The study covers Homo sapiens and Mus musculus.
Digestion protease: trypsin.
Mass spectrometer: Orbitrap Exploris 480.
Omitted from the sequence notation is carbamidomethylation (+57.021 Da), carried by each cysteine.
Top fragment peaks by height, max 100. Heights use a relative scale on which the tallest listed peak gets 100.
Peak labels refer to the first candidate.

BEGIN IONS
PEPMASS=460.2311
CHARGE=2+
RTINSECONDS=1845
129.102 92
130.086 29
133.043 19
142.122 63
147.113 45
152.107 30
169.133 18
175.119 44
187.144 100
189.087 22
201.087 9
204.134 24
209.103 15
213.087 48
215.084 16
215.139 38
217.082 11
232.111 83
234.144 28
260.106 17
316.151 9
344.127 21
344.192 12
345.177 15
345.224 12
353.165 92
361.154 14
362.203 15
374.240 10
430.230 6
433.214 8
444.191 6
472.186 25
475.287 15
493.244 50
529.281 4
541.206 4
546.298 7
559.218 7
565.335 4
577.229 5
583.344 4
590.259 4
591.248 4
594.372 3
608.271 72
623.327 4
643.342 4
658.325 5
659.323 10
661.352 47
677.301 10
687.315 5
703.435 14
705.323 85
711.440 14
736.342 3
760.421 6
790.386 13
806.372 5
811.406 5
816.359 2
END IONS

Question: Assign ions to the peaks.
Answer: 129.102 (y1-H2O); 130.086 (y1-NH3); 147.113 (y1); 187.144 (a2); 213.087 (internal PD); 215.139 (b2); 232.111 (internal MQ-CO); 234.144 (y2); 260.106 (internal MQ); 344.127 (internal PDM); 344.192 (y3-H2O); 345.177 (y3-NH3); 353.165 (y6²⁺); 362.203 (y3); 472.186 (internal PDMQ); 493.244 (y4); 559.218 (internal PDMQS); 590.259 (y5-H2O); 591.248 (y5-NH3); 608.271 (y5); 687.315 (y6-H2O); 705.323 (y6); 806.372 (y7)

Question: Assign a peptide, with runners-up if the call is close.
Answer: LTPDMQSK [almost certain]

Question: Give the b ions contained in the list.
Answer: b2.